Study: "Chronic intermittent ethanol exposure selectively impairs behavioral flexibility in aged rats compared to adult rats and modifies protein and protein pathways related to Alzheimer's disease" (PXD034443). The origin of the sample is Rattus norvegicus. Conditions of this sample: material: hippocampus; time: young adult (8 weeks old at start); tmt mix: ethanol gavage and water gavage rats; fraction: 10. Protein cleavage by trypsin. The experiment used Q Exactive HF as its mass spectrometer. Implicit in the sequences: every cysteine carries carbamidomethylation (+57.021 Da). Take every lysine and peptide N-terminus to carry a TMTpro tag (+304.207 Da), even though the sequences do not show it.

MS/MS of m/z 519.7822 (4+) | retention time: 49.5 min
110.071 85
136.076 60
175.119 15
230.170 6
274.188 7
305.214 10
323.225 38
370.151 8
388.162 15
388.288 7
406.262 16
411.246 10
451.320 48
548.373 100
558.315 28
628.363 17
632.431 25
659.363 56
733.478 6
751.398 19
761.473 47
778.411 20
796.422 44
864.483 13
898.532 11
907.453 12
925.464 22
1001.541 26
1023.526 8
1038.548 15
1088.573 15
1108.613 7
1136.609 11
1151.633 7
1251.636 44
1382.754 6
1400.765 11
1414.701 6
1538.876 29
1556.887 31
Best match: YSHISMLDYNPK
P(correct): 0.99
Mods: only the fixed ones
Formula: C82[13C]14H148N18[15N]4O26S
Error: -0.5 ppm
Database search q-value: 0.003
Source protein: Noelin (Olfm1, Q62609)
Organism: Rattus norvegicus
Stretches of unproven order: Y1-M6
Assigned peaks:
y1: 451.32
y2: 548.37
b6: 1023.53
b7: 1136.61
b8: 1251.64
b9: 1414.70
a7: 1108.61
immonium H: 110.07
immonium Y: 136.08
whole tag: 305.21